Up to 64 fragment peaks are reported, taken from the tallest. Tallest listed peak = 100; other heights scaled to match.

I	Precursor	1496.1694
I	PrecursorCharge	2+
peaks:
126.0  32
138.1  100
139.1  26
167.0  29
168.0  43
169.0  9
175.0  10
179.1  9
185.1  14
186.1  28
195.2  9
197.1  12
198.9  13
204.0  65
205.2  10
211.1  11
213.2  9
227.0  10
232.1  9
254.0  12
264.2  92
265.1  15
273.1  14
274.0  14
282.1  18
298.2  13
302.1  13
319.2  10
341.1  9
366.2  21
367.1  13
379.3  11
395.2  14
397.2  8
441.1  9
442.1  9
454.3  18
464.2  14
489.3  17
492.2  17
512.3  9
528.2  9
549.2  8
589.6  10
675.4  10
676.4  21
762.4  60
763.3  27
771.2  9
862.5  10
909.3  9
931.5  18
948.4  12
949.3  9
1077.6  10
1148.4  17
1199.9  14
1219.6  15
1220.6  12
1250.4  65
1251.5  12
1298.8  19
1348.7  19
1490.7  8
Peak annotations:
m/z 175.0: y1 +R
m/z 232.1: y2 +G
m/z 319.2: y3 +S
m/z 489.3: y5 +AV
m/z 675.4: y6 +W
m/z 762.4: y7 +S
m/z 948.4: y9 +AD
m/z 1077.6: y10 +E
m/z 1148.4: y11 +A
m/z 1219.6: y12 +A
m/z 1348.7: y13 +E
m/z 1490.7: y15 +AA
m/z 1250.4: y25++
m/z 1298.8: y26++ +P
m/z 302.1: y3-NH3
m/z 931.5: y9-NH3
m/z 211.1: b2-H2O
m/z 298.2: b3-H3PO4
m/z 395.2: b4-H3PO4
m/z 492.2: b5-H3PO4
m/z 676.4: b7-H3PO4
m/z 763.3: y7 M+1
m/z 949.3: y9 M+1
m/z 1220.6: y12 M+1
Proposed peptide: LDS[Phospho]PPPSPITEASEAAEAAEADSWAVSGR [medium] or LDSPPPS[Phospho]PITEASEAAEAAEADSWAVSGR [very low]
These differ only in where the modification sits.
Protein match: 182 kDa tankyrase-1-binding protein (Tnks1bp1, P58871) | Precursor neutral mass: 2990.324 Da

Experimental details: Source species: Mus musculus. The instrument was Orbitrap Fusion Lumos. The fragment scans are low resolution (about ±0.5 m/z).